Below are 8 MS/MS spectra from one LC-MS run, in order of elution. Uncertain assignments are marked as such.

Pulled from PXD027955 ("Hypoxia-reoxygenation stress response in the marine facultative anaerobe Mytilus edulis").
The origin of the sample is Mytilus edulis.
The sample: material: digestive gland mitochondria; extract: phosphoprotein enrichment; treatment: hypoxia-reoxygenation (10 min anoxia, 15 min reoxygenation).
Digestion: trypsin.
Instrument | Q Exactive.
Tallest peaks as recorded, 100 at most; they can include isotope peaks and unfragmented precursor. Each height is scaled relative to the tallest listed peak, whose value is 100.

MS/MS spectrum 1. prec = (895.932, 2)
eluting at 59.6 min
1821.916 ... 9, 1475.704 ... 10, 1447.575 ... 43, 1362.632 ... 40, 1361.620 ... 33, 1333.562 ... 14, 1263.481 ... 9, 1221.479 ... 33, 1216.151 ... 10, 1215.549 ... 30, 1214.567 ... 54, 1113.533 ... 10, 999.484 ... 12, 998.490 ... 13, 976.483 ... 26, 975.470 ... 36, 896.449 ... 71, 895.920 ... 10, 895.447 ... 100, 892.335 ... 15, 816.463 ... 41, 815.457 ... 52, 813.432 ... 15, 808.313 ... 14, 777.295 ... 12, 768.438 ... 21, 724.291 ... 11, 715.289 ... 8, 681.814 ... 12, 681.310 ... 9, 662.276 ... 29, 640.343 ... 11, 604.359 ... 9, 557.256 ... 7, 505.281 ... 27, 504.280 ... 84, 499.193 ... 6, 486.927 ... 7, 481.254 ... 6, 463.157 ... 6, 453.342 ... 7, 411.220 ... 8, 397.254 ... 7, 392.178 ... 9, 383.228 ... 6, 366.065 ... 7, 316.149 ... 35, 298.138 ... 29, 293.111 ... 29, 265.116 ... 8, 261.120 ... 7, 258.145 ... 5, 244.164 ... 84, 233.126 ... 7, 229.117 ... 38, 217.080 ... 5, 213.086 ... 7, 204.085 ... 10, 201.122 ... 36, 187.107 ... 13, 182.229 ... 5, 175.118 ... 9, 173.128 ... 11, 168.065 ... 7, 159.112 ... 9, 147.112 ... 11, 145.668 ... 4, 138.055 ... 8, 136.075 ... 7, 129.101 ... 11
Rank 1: VESLFTDDDKNEHLK at M+1
Probability correct: 0.99
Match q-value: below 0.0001 | Protein match: ARHGDI (MEDL_63988, A0A8S3VBZ6) | Species: Mytilus edulis
Peak labels: 129.101: y1-H2O, 147.112: y1, 201.122: a2, 229.117: b2, 298.138: b3-H2O, 316.149: b3, 397.254: y3, 411.220: b4-H2O, 557.256: y9++, 640.343: y5, 681.310: y11++, 681.814: y11++ 13C, 768.438: y6, 998.490: y8, 1113.533: y9, 1214.567: y10, 1361.620: y11, 1362.632: y11 13C

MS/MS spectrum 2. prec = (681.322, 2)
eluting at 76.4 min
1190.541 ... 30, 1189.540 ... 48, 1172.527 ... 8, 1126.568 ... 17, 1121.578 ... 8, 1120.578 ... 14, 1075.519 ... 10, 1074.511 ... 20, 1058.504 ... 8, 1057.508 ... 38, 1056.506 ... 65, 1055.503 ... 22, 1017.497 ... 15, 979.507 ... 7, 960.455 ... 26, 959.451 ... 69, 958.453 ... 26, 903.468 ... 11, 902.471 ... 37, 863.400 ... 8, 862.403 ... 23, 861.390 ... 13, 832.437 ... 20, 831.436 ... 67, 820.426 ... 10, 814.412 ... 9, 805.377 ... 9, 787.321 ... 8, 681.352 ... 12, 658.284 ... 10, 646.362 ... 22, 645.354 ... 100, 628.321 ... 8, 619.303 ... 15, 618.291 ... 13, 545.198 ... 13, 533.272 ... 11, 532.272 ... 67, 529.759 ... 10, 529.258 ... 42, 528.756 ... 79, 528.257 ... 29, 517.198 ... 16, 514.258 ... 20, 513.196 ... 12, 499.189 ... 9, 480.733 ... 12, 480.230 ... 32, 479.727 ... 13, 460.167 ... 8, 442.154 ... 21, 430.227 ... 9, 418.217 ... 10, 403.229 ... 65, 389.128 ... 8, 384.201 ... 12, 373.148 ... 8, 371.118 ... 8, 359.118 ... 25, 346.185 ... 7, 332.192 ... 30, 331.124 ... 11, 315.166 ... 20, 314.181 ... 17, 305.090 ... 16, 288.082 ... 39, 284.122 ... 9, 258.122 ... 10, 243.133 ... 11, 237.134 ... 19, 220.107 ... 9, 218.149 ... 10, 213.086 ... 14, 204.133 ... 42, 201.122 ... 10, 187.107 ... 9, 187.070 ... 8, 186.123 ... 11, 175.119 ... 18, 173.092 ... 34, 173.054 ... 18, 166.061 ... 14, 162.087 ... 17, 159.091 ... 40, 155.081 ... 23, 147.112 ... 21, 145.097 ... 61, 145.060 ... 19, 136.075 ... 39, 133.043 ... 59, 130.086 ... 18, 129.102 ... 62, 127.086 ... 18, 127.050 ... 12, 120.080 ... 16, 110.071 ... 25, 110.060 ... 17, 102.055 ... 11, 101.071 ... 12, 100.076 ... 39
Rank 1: ATN[Deamidated]GDAWLEAQGK
Probability correct: 0.99
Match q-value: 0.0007 | Protein match: DnaK (MEDL_37204, A0A8S3T4L3) | Species: Mytilus edulis
Peak labels: 101.071: immonium Q, 102.055: immonium E, 129.102: y1-H2O, 130.086: y1-NH3, 145.060: internal N[Deamidated]G-CO, 145.097: a2, 147.112: y1, 155.081: b2-H2O, 159.091: immonium W, 173.054: internal N[Deamidated]G, 173.092: b2, 186.123: y2-H2O, 187.070: internal DA, 187.107: y2-NH3, 204.133: y2, 243.133: internal LE, 258.122: internal AW, 288.082: internal N[Deamidated]GD, 314.181: y3-H2O, 315.166: y3-NH3, 332.192: y3, 359.118: internal N[Deamidated]GDA, 373.148: internal DAW, 389.128: internal TN[Deamidated]GD, 403.229: y4, 442.154: b5-H2O, 460.167: b5, 513.196: b6-H2O, 514.258: y5-H2O, 528.756: y10-H2O++, 529.258: y10-H2O++ 13C, 529.759: y10-H2O++ 13C2, 532.272: y5, 533.272: y5 13C, 645.354: y6, 646.362: y6 13C, 814.412: y7-NH3, 831.436: y7, 832.437: y7 13C, 902.471: y8, 903.468: y8 13C, 1017.497: y9, 1056.506: y10-H2O, 1057.508: y10-H2O 13C, 1058.504: y10-H2O 13C2, 1074.511: y10, 1075.519: y10 13C, 1172.527: y11-NH3, 1189.540: y11, 1190.541: y11 13C

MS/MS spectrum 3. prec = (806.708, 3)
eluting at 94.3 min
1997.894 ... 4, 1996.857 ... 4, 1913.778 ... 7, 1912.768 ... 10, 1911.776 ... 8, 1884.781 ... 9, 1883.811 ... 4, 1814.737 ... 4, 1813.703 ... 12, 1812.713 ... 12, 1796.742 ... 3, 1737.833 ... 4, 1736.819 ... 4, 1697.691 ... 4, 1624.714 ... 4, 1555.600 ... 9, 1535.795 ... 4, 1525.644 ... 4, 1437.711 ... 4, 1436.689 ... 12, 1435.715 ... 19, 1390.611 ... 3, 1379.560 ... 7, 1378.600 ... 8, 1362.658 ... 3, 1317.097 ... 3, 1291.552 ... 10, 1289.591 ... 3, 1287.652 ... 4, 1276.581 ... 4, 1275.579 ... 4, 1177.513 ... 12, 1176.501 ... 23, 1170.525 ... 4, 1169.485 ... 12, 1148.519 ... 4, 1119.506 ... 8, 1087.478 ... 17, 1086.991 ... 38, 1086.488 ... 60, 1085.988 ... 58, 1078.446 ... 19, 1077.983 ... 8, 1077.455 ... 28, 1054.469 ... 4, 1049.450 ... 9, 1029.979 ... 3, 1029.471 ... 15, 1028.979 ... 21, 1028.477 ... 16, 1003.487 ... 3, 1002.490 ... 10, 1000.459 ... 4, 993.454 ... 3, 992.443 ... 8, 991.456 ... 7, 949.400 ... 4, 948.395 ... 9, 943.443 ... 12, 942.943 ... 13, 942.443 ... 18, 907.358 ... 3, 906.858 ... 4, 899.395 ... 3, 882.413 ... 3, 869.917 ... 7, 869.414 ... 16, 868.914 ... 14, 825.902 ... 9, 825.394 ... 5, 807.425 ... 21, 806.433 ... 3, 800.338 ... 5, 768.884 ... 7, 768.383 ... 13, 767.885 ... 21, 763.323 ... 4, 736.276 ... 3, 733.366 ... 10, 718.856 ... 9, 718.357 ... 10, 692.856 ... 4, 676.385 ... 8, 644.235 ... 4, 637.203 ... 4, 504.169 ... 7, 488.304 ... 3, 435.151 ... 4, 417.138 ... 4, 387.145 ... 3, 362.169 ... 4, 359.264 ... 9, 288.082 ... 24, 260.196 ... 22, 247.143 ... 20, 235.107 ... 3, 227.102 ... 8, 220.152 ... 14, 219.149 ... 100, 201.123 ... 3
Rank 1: FVDGDFSDVGGYRPC[Carbamidomethyl]EQEVIK at M+1
Probability correct: 0.99
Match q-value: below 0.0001 | Protein match: Spectrin beta chain (MEDL_33066, A0A8S3SNE2) | Species: Mytilus edulis
Peak labels: 219.149: a2, 220.152: a2 13C, 235.107: internal FS, 247.143: b2, 260.196: y2, 288.082: internal DGD, 359.264: y3, 362.169: b3, 435.151: internal DGDF, 488.304: y4, 644.235: internal PC[Carbamidomethyl]EQE, 718.357: y12++, 718.856: y12++ 13C, 767.885: y13++, 768.383: y13++ 13C, 768.884: y13++ 13C2, 825.394: y14++, 825.902: y14++ 13C, 868.914: y15++, 869.414: y15++ 13C, 869.917: y15++ 13C2, 942.443: y16++, 942.943: y16++ 13C, 943.443: y16++ 13C2, 991.456: y17-NH3++, 1002.490: y8, 1003.487: y8 13C, 1028.477: y18++, 1028.979: y18++ 13C, 1077.455: y19-NH3++, 1085.988: y19++, 1086.488: y19++ 13C, 1086.991: y19++ 13C2, 1435.715: y12, 1736.819: y15, 1737.833: y15 13C, 1911.776: b17-H2O, 1912.768: b17-NH3, 1913.778: b17-NH3 13C

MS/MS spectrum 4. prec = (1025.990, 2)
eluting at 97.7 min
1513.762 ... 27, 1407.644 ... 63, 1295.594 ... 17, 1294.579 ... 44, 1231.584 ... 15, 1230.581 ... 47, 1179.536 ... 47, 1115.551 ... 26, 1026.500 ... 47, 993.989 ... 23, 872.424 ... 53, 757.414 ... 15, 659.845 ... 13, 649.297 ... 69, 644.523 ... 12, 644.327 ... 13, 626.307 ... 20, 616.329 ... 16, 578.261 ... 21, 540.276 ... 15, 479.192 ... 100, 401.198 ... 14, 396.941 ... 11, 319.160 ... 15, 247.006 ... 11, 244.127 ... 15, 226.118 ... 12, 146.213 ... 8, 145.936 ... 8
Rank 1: DKTEGLLDGVM[Oxidation]QVAVC[Propionamide]GTQ
Probability correct: 0.30
Peak labels: 226.118: b2-H2O, 244.127: b2, 479.192: y4, 578.261: y5, 616.329: a6, 626.307: b6-H2O, 644.327: b6, 649.297: y6, 757.414: b7, 872.424: b8, 993.989: precursor-CH4SO++, 1115.551: y11-CH4SO, 1179.536: y11, 1230.581: y12-CH4SO, 1231.584: y12-CH4SO 13C, 1294.579: y12, 1407.644: y13, 1513.762: y15-CH4SO

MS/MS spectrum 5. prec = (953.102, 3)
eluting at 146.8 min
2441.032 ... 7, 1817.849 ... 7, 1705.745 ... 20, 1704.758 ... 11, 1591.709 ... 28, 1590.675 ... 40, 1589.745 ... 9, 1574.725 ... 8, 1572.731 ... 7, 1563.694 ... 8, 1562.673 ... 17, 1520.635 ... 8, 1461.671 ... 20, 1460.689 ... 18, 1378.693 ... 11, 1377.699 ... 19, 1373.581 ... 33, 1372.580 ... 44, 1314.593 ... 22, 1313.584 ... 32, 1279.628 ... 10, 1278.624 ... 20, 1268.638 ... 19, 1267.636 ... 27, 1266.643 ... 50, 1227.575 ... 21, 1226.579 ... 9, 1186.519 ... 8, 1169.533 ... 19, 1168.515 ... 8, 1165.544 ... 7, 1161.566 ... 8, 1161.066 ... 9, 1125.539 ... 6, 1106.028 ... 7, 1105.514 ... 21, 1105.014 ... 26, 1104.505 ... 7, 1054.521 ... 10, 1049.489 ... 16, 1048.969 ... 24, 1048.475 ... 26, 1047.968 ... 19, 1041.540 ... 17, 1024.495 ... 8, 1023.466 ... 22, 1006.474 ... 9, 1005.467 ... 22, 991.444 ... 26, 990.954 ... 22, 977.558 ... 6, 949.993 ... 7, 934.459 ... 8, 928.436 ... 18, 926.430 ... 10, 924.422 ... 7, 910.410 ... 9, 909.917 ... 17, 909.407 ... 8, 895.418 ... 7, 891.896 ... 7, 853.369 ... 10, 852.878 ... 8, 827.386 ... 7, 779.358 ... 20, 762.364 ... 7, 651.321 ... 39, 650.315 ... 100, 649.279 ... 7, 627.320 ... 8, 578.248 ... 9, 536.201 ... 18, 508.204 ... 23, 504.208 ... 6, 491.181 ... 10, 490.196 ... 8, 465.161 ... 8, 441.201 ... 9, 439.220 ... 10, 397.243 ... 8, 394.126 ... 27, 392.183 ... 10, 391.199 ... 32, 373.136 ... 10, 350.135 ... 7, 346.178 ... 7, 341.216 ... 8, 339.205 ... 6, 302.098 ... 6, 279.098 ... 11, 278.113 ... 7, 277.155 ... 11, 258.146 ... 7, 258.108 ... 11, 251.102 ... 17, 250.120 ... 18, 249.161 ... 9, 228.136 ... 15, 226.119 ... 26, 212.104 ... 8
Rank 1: AADDYLLNYLDEFSGDKFEPNYEK at M+1
Probability correct: 0.99
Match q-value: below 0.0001 | Protein match: TLDc domain-containing protein (MEDL_64885, A0A8S3V5Q3) | Species: Mytilus edulis
Peak labels: 258.108: b3, 258.146: y2-H2O, 302.098: internal ADD, 341.216: internal LLN, 373.136: b4, 391.199: internal LNY, 392.183: internal DYL, 394.126: internal DDY, 439.220: y3, 465.161: internal ADDY, 504.208: internal EPNY, 508.204: a5, 536.201: b5, 649.279: b6, 650.315: y5, 651.321: y5 13C, 762.364: b7, 779.358: y6, 852.878: y14++, 909.407: y15++, 926.430: y7, 990.954: y16++, 1047.968: y17++, 1048.475: y17++ 13C, 1048.969: y17++ 13C2, 1054.521: y8, 1104.505: y18++, 1105.014: y18++ 13C, 1105.514: y18++ 13C2, 1161.066: y19++, 1161.566: y19++ 13C, 1169.533: y9, 1226.579: y10, 1227.575: y10 13C, 1313.584: y11, 1314.593: y11 13C, 1460.689: y12, 1589.745: y13, 1704.758: y14, 1817.849: y15

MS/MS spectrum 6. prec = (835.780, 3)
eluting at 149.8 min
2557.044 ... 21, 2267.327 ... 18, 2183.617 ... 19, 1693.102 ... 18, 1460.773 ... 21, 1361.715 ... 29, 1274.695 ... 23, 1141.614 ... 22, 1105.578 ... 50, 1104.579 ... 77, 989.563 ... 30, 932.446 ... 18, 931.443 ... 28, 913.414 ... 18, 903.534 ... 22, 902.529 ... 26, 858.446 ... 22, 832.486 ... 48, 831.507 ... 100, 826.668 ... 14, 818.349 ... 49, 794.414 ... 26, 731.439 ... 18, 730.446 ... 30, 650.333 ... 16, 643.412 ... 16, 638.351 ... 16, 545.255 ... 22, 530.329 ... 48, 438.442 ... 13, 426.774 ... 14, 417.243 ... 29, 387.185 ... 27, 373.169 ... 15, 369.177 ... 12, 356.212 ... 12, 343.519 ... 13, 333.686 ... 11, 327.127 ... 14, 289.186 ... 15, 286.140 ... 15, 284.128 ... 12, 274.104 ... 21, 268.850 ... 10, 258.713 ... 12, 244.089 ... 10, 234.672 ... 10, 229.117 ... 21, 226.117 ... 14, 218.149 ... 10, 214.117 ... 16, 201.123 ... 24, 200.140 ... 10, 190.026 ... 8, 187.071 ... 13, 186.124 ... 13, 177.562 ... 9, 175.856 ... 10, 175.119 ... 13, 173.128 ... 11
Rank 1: ADVTSASGELIVSGLDSATSLIQAAK at M+1
Probability correct: 0.99
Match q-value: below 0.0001 | Protein match: CTNNA (MEDL_25726, A0A8S3RZT4) | Species: Mytilus edulis
Peak labels: 187.071: b2, 200.140: y2-H2O, 201.123: y2-NH3, 218.149: y2, 229.117: internal LD, 274.104: internal SGE, 286.140: b3, 289.186: y3, 369.177: b4-H2O, 373.169: internal SGLD, 387.185: b4, 417.243: y4, 530.329: y5, 545.255: b6, 643.412: y6, 730.446: y7, 818.349: b9, 902.529: y9, 903.534: y9 13C, 913.414: b10-H2O, 931.443: b10, 932.446: b10 13C, 989.563: y10, 1104.579: y11, 1105.578: y11 13C, 1274.695: y13, 1361.715: y14

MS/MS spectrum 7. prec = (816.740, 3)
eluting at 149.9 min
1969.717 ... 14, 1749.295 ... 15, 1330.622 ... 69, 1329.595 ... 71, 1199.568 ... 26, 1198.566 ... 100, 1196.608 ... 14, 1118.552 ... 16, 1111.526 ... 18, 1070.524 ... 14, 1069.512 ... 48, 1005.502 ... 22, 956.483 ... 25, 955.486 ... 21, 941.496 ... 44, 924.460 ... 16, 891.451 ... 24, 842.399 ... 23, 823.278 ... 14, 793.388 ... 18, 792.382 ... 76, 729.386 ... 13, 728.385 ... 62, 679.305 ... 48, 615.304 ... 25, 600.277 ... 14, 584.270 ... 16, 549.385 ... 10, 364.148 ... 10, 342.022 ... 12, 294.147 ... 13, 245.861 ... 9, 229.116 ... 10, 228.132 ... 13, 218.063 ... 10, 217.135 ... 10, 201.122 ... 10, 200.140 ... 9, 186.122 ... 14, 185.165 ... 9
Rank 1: FSELVHEINEMINVLEQQM[Oxidation]K at M+1
Probability correct: 0.99
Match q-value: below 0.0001
Peak labels: 200.140: internal IN-CO, 228.132: internal IN, 294.147: y2, 364.148: b3, 615.304: y5-CH4SO, 679.305: y5, 728.385: y6-CH4SO, 729.386: y6-CH4SO 13C, 792.382: y6, 793.388: y6 13C, 842.399: b7, 891.451: y7, 941.496: y8-CH4SO, 955.486: b8, 956.483: b8 13C, 1005.502: y8, 1069.512: b9, 1070.524: b9 13C, 1198.566: b10, 1199.568: b10 13C, 1329.595: b11

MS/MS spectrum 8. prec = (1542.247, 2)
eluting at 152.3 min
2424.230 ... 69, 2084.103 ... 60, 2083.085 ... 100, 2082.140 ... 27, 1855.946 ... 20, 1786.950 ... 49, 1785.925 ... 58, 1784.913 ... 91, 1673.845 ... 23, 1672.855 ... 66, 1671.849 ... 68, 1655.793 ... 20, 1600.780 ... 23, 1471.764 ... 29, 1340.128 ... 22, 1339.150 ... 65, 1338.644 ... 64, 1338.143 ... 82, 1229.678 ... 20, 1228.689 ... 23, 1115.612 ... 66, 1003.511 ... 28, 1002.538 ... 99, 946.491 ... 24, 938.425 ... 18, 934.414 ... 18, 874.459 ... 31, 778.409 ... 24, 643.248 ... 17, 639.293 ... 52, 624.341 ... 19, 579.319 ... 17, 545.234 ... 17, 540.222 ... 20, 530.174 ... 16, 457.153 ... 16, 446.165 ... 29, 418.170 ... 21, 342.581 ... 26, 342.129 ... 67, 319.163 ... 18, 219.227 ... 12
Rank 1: GSDWVDPEDPTVIAENELLGAANSIEAAAK at M+1
Probability correct: 0.90
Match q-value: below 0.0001 | Protein match: TLN (MEDL_3170, A0A8S3PY79) | Species: Mytilus edulis
Peak labels: 342.129: internal DPE, 418.170: a4, 446.165: b4, 457.153: internal DPED, 545.234: b5, 639.293: internal PEDPTV, 874.459: y9, 1002.538: y11, 1115.612: y12, 1228.689: y13, 1471.764: y15, 1671.849: y17, 1672.855: y17 13C, 1673.845: y17 13C2, 1784.913: y18, 1785.925: y18 13C, 2082.140: y21